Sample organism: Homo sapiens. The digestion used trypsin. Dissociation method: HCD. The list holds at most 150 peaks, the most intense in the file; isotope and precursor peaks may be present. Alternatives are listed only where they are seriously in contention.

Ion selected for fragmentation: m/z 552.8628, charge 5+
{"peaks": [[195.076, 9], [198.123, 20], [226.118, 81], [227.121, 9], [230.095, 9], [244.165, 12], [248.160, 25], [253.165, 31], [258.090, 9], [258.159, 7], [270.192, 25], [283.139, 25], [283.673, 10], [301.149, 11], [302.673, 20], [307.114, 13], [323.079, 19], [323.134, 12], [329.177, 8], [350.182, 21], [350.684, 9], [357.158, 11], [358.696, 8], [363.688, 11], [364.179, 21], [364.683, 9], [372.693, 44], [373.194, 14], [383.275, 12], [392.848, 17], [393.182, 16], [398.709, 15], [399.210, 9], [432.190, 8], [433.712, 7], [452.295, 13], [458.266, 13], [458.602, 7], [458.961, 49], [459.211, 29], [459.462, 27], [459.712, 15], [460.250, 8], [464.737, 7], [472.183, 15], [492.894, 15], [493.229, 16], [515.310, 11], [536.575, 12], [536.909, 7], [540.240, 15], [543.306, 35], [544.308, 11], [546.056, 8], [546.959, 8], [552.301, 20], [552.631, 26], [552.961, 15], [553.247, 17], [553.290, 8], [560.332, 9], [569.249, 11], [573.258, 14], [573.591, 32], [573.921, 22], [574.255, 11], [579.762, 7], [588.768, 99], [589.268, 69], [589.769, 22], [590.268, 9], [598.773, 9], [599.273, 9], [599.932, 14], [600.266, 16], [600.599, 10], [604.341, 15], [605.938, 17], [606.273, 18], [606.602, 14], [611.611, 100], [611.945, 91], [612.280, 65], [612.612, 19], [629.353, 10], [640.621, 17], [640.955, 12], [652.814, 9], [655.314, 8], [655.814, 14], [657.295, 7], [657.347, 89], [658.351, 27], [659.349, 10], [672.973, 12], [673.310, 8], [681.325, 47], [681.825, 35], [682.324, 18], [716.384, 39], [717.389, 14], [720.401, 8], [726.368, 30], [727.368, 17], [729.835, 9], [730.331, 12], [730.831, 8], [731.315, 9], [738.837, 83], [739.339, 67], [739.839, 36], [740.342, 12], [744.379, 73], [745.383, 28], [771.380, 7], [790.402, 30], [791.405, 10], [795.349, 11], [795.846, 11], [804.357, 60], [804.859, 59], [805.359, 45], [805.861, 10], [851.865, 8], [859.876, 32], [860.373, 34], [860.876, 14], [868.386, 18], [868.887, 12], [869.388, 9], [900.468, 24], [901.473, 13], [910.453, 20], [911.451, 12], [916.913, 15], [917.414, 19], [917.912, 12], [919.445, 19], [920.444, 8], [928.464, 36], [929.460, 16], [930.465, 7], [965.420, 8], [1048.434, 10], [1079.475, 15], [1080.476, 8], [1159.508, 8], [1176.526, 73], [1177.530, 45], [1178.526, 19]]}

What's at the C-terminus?
Lysine, K.

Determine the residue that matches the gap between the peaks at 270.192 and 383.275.
It works out to 113.083, which fits leucine or isoleucine (L/I) (residue mass 113.084).

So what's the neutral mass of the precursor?
In daltons, 2759.278, from (m/z − 1.00728) × 5.

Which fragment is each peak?
248.160: y2
604.341: y5
302.673: y5^2
790.402: y7
919.445: y8
1079.475: y9
540.240: y9^2
1176.526: y10
588.768: y10^2
392.848: y10^3
652.814: y11^2
681.325: y12^2
738.837: y13^2
492.894: y13^3
804.357: y14^2
536.575: y14^3
868.386: y15^2
916.913: y16^2
611.611: y16^3
640.621: y17^3
672.973: y18^3
270.192: b2
383.275: b3
543.306: b4
657.347: b5
329.177: b5^2
744.379: b6
372.693: b6^2
928.464: b8
464.737: b8^2
1159.508: y10-NH3
579.762: y10-H2O^2
729.835: y13-H2O^2
730.331: y13-NH3^2
795.349: y14-H2O^2
859.876: y15-NH3^2
253.165: b2-NH3
726.368: b6-H2O
363.688: b6-H2O^2
364.179: b6-NH3^2
910.453: b8-H2O
515.310: a4
629.353: a5
716.384: a6
900.468: a8
198.123: int(PQ-CO)
226.118: int(PQ)
230.095: int(PC[+57.0215]-CO)
258.090: int(PC[+57.0215])
301.149: int(N[+0.9840]GK)
357.158: int(PQM)
432.190: int(MN[+0.9840]GK)
472.183: int(PQMN[+0.9840])
657.295: int(PQMN[+0.9840]GK)
227.121: int(PQ) M+1
364.683: b6-NH3^2 M+1
373.194: b6^2 M+1
393.182: y10^3 M+1
493.229: y13^3 M+1
536.909: y14^3 M+1
544.308: b4 M+1
589.268: y10^2 M+1
589.769: y10^2 M+2
590.268: y10^2 M+3
611.945: y16^3 M+1
612.280: y16^3 M+2
612.612: y16^3 M+3
640.955: y17^3 M+1
658.351: b5 M+1
659.349: b5 M+2
673.310: y18^3 M+1
681.825: y12^2 M+1
682.324: y12^2 M+2
717.389: a6 M+1
727.368: b6-H2O M+1
730.831: y13-NH3^2 M+1
739.339: y13^2 M+1
739.839: y13^2 M+2
740.342: y13^2 M+3
745.383: b6 M+1
791.405: y7 M+1
795.846: y14-H2O^2 M+1
804.859: y14^2 M+1
805.359: y14^2 M+2
805.861: y14^2 M+3
860.373: y15-NH3^2 M+1
860.876: y15-NH3^2 M+2
868.887: y15^2 M+1
869.388: y15^2 M+2
901.473: a8 M+1
911.451: b8-H2O M+1
917.414: y16^2 M+1
917.912: y16^2 M+2
920.444: y8 M+1
929.460: b8 M+1
930.465: b8 M+2
1080.476: y9 M+1
1177.530: y10 M+1
1178.526: y10 M+2

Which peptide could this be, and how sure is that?
1) IRLC[+57.0215]NSPSPQMN[+0.9840]GKPC[+57.0215]EGEARETK, probability 99%

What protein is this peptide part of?
Thrombospondin-1 (THBS1, P07996), residues 459 to 482.

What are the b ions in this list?
b2, b3, b4, b5, b6 and b8.

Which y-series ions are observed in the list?
y2, y5, y7, y8, y9, y10, y11, y12, y13, y14, y15, y16, y17 and y18.

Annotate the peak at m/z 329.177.
That's b5^2 at m/z 329.177, in other words the first 5 residues (IRLCN), charge 2+.